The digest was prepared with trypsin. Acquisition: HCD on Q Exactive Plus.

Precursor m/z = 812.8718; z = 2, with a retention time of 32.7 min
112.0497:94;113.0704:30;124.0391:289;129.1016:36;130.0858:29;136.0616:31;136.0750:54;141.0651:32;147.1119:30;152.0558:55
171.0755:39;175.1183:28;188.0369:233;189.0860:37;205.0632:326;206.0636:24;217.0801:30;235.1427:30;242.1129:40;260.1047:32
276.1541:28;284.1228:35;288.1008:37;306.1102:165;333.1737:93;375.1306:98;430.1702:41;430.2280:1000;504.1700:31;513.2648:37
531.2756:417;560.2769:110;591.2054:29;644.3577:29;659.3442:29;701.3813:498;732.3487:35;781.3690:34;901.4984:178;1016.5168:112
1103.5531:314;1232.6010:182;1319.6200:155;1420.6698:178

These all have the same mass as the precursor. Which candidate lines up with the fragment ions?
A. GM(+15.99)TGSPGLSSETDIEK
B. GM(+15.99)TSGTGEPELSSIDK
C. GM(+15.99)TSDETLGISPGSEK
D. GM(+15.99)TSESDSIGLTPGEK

It's D: GM(+15.99)TSESDSIGLTPGEK. Matched b and y ion counts: 6 for A, 6 for B, 7 for C and 15 for D.

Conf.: almost certain, 99%
Annotation: 129.1016: y1-18; 130.0858: y1-17; 141.0651: b2-64; 147.1119: y1; 171.0755: internal TS-18; 189.0860: internal TS; 205.0632: b2; 217.0801: internal SE; 242.1129: b3-64; 276.1541: y2; 284.1228: internal PGE; 288.1008: b3-18; 306.1102: b3; 333.1737: y3; 375.1306: b4-18; 430.2280: y4; 504.1700: b5-18; 513.2648: y5-18; 531.2756: y5; 591.2054: b6-18; 644.3577: y6; 701.3813: y7; 901.4984: y9; 1016.5168: y10; 1103.5531: y11; 1232.6010: y12; 1319.6200: y13; 1420.6698: y14